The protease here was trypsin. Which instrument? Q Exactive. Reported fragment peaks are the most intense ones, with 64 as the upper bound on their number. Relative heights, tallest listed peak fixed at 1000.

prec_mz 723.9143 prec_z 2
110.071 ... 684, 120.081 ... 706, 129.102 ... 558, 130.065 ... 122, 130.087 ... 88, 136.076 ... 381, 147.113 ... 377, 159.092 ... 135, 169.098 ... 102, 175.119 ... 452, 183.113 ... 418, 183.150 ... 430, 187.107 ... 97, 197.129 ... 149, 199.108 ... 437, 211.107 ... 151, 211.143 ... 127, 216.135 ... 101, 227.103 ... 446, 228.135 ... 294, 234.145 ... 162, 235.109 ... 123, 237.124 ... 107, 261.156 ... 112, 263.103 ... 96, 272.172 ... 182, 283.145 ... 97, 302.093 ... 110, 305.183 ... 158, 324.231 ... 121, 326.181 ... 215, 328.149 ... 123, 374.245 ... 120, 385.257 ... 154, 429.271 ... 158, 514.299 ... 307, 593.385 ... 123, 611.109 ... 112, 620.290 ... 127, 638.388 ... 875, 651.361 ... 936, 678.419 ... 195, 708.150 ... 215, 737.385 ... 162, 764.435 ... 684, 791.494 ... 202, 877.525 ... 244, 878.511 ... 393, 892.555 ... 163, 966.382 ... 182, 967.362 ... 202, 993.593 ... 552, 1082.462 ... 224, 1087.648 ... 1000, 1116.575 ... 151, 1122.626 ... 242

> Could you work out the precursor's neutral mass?
1445.814 Da. Working: subtract the proton mass 1.00728 from the m/z, then multiply by 2.

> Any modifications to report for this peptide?
No reportable modification.

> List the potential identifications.
LNPETTLFIIASK 99%

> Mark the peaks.
y1 (147.11) | y2 (234.15) | y3 (305.18) | y6 (678.42) | y7 (791.49) | y8 (892.56) | y9 (993.59) | y10 (1122.63) | b2 (228.14) | y1-H2O (129.10) | y1-NH3 (130.09) | y2-H2O (216.14) | b2-NH3 (211.11) | internal PET (328.15) | internal LFI (374.25) | imm F (120.08)